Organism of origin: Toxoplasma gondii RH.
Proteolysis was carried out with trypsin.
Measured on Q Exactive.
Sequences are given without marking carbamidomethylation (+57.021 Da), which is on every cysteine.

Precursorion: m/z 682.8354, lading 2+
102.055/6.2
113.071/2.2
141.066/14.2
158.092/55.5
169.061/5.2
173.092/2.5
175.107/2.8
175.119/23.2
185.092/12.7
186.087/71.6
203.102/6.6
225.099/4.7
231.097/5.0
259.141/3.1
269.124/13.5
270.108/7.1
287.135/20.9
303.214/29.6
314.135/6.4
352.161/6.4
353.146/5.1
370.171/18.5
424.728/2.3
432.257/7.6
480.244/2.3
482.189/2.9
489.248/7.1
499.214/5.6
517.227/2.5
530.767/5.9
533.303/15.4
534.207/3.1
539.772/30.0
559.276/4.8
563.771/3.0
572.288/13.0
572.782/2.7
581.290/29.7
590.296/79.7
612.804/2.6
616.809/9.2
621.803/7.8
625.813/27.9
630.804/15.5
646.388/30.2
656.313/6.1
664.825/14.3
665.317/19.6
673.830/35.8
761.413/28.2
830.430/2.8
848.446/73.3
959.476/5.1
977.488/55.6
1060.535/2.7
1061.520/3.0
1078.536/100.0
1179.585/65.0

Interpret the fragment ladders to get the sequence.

Neutral mass 1363.656 Da (precursor m/z 682.8354, 2+).

Starting from water plus a proton (19.018), the y series reads from the C-terminus:
y1 175.119: +156.101 = R
y2 303.214: +128.095 = K
y3 432.257: +129.043 = E
y4 533.303: +101.046 = T
y5 646.388: +113.085 = L/I
y6 761.413: +115.025 = D
y7 848.446: +87.033 = S
y8 977.488: +129.042 = E
y9 1078.536: +101.048 = T
y10 1179.585: +101.049 = T
Gap from the last y ion to MH+: 185.08 = maybe A + N, or G + Q; order not shown

b ions, from the N-terminus, starting at a proton (1.007):
b2 186.087: +185.080 = maybe A + N, or G + Q; order not shown
b3 287.135: +101.048 = T
b5 517.227: +230.092 = maybe E + T, or M + V; order not shown

That gives <185.080>TTESDLTEKR; these steps do not settle the rest. Mass does not tell L from I, so L stands for either.

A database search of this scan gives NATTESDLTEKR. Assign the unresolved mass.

NA weighs 185.080, for the gap of 185.080.
Its calculated mass is 1363.658 Da, and the precursor gives 1363.656.

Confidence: confident
Marked peaks: {"1078.536": "y9", "590.296": "y10++", "848.446": "y7", "186.087": "b2", "1179.585": "y10", "977.488": "y8", "158.092": "a2", "673.830": "prec-H2O++", "646.388": "y5", "539.772": "y9++", "581.290": "y10-H2O++", "303.214": "y2", "761.413": "y6", "625.813": "y11++", "175.119": "y1", "287.135": "b3", "370.171": "b4-H2O", "533.303": "y4", "269.124": "b3-H2O", "185.092": "int(TT-H2O)", "616.809": "y11-H2O++", "432.257": "y3", "489.248": "y8++", "270.108": "b3-NH3", "203.102": "int(TT)", "102.055": "Imm-E", "530.767": "y9-H2O++", "499.214": "b5-H2O", "169.061": "b2-NH3", "959.476": "y8-H2O", "231.097": "int(TE)", "259.141": "a3", "1061.520": "y9-NH3", "830.430": "y7-H2O", "175.107": "int(TT-CO)", "1060.535": "y9-H2O", "517.227": "b5", "173.092": "int(AT)", "480.244": "y8-H2O++", "424.728": "y7++"}